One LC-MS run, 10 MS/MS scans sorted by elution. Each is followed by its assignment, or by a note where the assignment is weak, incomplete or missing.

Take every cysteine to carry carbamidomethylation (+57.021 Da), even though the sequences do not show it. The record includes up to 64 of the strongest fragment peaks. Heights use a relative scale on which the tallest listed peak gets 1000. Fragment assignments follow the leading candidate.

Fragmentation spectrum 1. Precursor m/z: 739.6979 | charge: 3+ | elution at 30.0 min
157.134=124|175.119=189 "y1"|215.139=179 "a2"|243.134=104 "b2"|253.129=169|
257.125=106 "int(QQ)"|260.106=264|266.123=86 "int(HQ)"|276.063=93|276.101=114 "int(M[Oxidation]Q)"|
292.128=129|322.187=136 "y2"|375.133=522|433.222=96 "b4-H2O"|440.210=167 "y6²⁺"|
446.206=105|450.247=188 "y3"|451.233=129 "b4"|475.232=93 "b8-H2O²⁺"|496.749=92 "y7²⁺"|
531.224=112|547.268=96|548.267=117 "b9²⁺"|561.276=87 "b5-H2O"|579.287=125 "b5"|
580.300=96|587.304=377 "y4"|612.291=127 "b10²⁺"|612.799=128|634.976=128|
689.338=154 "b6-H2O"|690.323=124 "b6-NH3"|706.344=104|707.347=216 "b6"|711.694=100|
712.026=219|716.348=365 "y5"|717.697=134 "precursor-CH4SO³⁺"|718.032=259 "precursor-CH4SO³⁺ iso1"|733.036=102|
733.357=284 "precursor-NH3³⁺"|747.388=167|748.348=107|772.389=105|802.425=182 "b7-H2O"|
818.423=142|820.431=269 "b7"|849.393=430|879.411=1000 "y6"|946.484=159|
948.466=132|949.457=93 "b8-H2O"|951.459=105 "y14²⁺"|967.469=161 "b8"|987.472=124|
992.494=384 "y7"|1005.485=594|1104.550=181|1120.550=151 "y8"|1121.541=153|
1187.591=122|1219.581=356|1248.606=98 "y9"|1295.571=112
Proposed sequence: ELAHQQIM[Oxidation]QQIYEHQFR as its M+2 isotope (99%)
Modifications: oxidation on M8 | Order taken from the database: E1-L2

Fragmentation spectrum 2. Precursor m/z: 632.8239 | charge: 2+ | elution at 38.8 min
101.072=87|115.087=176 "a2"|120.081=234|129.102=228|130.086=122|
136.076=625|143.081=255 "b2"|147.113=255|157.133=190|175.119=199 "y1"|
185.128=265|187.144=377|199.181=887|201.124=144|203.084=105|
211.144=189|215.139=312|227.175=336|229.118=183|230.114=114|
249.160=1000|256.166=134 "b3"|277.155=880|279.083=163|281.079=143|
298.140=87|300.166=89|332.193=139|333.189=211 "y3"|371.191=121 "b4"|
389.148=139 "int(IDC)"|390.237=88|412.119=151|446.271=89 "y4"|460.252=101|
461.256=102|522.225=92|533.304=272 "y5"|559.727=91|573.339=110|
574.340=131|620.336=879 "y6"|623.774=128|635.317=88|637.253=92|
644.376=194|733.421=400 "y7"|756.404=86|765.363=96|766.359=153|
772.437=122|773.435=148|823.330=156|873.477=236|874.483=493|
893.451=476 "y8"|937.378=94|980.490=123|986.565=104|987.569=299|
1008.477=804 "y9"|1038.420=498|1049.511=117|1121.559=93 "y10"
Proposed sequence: AAIDCLSSLSAR as its M+1 isotope (99%)
Modifications: only the fixed ones | Order taken from the database: S10-A11

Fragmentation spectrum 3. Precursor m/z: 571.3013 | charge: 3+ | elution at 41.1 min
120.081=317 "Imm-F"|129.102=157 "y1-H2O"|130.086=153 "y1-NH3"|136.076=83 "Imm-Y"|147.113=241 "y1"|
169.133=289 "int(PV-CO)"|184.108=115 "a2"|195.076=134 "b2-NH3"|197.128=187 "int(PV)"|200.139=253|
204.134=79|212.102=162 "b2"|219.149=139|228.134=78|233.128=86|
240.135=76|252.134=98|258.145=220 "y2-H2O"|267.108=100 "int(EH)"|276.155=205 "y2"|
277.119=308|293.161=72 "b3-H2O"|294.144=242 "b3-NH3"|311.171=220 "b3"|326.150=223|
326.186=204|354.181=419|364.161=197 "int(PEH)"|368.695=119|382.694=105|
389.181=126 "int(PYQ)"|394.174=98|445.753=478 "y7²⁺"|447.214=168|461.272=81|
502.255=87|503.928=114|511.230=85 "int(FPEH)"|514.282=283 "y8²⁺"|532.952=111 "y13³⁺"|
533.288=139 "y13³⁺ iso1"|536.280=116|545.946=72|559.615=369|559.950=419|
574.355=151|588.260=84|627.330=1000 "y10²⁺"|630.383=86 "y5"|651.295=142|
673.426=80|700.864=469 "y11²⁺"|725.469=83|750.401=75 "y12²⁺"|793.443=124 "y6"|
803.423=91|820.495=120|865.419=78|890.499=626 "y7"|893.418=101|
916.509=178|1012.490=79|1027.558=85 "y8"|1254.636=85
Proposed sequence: NPVFPEHPYQLIEK as its M+1 isotope (99%)
Modifications: none | Order taken from the database: P5-E6, Q10-I12

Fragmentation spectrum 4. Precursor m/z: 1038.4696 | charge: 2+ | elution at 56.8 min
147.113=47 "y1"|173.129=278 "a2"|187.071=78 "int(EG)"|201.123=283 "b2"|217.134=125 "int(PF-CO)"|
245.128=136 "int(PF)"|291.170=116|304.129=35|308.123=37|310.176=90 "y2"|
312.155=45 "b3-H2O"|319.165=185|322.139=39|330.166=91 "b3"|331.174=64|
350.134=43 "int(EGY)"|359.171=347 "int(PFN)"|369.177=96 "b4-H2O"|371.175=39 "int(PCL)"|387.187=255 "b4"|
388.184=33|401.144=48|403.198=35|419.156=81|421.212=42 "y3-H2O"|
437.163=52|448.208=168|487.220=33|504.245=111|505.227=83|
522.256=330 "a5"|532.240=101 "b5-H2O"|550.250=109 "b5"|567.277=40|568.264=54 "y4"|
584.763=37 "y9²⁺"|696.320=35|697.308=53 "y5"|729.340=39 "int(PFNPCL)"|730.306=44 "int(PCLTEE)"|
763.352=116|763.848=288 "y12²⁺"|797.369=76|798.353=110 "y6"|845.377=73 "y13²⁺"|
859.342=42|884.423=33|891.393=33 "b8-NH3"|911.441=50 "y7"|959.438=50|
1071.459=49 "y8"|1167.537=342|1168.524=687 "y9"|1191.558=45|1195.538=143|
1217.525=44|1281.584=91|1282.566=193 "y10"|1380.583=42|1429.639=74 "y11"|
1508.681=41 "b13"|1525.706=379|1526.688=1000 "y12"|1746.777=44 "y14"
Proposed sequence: SLEGYPFNPCLTEEQ[Deamidated]YK (80%)

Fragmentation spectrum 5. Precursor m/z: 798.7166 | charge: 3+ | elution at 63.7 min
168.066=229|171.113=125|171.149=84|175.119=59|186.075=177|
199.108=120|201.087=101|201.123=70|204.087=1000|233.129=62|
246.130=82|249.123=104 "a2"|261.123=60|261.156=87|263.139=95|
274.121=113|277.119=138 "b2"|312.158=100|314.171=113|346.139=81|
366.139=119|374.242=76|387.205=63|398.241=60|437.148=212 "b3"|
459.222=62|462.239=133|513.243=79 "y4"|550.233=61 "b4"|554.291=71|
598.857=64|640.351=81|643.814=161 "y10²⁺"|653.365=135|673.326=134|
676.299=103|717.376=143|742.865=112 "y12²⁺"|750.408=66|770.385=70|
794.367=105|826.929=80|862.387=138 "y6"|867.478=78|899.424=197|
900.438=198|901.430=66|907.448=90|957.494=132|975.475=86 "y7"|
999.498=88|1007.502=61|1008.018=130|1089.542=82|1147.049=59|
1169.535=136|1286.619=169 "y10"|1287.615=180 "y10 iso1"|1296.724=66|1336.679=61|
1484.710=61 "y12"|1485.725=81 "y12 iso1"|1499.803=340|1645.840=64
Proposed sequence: FECLLSGTPTPDVIWYHNDK as its M+2 isotope (90%)
Modifications: only the fixed ones | Order taken from the database: F1-E2, L5-T8, P9-T10, P11-V13, W15-Y16, H17-K20

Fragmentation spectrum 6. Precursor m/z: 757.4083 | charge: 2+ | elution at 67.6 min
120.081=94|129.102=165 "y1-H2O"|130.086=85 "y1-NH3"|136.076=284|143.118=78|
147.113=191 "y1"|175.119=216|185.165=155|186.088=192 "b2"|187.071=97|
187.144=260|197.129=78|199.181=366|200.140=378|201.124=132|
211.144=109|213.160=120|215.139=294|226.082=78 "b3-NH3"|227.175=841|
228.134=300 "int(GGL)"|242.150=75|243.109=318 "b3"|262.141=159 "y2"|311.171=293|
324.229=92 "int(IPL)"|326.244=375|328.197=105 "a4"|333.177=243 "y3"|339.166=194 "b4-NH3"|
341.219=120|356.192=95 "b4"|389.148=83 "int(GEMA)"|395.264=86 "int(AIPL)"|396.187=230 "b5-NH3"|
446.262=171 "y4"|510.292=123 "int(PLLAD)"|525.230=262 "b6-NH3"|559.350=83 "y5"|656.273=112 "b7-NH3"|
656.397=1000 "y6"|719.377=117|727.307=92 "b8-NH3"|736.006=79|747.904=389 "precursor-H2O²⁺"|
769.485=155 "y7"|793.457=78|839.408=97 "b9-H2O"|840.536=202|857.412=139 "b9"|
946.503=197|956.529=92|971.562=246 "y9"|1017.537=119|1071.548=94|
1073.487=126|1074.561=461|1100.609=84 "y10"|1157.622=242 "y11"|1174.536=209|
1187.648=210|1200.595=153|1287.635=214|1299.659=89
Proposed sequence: QGGLGEMAIPLLADK as its M+1 isotope (99%)
Modifications: none | Order taken from the database: Q1-G2, M7-A8

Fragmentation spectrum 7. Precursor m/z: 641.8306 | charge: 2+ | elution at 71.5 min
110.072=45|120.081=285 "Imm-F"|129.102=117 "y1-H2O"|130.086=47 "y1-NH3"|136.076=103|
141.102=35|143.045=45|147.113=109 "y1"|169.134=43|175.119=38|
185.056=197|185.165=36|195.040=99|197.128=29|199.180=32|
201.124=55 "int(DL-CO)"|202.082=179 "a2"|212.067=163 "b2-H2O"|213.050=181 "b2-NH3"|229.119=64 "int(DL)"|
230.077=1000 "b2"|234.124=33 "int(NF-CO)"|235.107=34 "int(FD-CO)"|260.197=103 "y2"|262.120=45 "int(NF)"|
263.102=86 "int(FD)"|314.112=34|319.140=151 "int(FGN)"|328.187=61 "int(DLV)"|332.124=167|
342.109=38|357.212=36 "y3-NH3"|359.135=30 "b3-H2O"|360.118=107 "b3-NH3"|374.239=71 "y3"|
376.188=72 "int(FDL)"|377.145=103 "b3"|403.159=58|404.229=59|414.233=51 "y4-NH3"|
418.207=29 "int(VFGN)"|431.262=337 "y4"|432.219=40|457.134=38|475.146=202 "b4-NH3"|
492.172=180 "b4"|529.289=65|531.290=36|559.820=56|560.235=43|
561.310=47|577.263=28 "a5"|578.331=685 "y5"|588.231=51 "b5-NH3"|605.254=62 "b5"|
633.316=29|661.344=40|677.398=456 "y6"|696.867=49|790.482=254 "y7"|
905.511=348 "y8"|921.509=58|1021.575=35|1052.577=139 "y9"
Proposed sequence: DNFDLVFGNLK as its M+1 isotope (99%)
Modifications: none | Order taken from the database: D1-N2

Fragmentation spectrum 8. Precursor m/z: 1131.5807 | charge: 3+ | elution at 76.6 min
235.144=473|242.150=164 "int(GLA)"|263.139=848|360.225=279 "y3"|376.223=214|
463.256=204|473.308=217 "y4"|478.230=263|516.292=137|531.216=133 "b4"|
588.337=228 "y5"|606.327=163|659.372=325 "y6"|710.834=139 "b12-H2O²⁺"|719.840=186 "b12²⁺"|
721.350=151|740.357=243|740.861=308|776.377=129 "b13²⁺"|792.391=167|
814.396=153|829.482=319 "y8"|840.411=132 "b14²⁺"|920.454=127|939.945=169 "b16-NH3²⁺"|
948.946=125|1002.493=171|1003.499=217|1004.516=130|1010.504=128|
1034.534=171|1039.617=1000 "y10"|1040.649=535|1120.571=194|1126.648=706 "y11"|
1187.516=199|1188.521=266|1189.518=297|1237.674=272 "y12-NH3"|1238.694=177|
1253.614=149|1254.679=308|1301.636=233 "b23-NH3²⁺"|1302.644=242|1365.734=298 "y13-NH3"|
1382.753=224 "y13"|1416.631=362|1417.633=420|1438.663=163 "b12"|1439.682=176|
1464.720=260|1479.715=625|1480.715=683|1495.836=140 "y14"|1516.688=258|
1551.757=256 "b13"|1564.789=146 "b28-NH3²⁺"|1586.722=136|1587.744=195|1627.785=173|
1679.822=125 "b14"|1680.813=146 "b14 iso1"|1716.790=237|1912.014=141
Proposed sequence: SWQEPQHFPTSLIQSEIQQSPLGLADINVK as its M+2 isotope (80%) or SWQEPQHFPTSLIQ[Deamidated]SEIQQSPLGLADINVK as its M+1 isotope (10%)

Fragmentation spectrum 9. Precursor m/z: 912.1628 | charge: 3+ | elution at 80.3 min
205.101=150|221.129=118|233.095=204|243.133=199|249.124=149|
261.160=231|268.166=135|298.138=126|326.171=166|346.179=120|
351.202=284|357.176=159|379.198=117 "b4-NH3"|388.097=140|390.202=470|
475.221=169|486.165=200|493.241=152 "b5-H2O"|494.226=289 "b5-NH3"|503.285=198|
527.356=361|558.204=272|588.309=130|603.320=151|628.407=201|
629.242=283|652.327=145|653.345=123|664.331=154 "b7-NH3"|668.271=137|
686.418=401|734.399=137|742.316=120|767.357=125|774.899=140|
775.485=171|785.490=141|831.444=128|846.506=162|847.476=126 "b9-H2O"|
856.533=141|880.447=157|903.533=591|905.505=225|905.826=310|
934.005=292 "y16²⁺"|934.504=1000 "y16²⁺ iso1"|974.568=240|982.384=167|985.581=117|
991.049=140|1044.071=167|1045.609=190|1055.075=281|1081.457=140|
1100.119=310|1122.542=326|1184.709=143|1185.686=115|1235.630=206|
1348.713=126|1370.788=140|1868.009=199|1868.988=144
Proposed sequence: QGPIDLGAIPAEAEWTDIVRPIIEK as its M+3 isotope (60%)

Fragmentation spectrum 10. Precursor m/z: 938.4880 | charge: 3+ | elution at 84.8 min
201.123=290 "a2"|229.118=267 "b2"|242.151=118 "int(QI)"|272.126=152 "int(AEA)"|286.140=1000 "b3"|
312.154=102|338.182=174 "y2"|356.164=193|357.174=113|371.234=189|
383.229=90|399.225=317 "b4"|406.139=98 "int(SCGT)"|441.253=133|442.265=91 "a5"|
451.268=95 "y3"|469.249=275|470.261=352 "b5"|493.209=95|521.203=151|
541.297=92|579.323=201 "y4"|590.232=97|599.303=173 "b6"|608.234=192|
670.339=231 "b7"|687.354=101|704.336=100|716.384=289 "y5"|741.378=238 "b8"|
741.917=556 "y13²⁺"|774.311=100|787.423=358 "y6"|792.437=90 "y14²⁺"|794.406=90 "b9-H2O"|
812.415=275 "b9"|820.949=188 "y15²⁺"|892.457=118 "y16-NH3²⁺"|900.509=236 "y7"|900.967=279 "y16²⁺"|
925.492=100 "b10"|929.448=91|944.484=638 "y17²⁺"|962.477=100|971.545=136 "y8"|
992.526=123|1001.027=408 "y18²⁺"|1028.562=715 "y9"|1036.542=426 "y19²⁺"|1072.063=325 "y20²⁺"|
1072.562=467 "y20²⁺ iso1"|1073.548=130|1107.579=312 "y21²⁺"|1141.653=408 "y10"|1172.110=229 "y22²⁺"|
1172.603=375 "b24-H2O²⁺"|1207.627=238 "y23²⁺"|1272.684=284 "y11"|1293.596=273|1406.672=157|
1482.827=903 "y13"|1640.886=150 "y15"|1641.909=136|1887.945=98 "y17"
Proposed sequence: DLGLAEAAALSCGTPLMLGALAHQIYR as its M+1 isotope (99%)
Modifications: only the fixed ones | Order taken from the database: D1-L2, P15-L16, Y26-R27

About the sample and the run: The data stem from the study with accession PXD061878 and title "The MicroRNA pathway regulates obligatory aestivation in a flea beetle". Sample organism: Psylliodes chrysocephalus. Experimental condition: material: whole body, adult females (pool of 4). Digestion: trypsin. Peptides were fragmented with HCD and the spectra were recorded on Q Exactive.